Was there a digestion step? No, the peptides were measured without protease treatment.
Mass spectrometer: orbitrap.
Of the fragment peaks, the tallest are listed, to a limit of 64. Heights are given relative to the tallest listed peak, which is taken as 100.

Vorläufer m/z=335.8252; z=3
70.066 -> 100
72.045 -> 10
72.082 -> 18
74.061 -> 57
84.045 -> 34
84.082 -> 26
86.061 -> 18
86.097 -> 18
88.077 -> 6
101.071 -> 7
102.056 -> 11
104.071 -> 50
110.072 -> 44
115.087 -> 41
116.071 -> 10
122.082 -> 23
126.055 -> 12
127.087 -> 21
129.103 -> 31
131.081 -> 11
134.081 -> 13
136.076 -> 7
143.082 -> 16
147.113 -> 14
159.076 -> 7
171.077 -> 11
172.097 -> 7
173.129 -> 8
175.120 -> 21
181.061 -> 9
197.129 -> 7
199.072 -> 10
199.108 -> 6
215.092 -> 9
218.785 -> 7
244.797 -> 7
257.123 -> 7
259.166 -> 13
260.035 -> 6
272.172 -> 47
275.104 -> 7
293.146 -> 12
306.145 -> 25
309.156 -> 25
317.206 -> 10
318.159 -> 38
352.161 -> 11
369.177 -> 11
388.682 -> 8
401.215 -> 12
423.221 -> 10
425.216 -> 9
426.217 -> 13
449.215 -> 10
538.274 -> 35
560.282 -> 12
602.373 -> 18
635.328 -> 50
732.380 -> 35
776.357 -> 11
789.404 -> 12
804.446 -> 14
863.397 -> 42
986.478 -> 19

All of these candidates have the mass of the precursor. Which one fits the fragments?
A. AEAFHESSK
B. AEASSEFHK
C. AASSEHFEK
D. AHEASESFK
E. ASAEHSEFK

Option C.

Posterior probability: 0.95
Peak assignments: y1 at 147.113, y1++ at 74.061, y3 at 423.221, y4 at 560.282, y6 at 776.357, y6++ at 388.682, y7 at 863.397, b2 at 143.082, y1-H2O at 129.103, a2 at 115.087, immonium E-H2O at 84.045, immonium K-NH3 at 84.082, immonium E at 102.056, immonium H at 110.072
Probably co-isolated: QSGPPHEPR, charge 3, m/z 335.50; its peaks: y1 at 175.120, y2 at 272.172, y3 at 401.215, y4 at 538.274, y5 at 635.328, y6 at 732.380, y7 at 789.404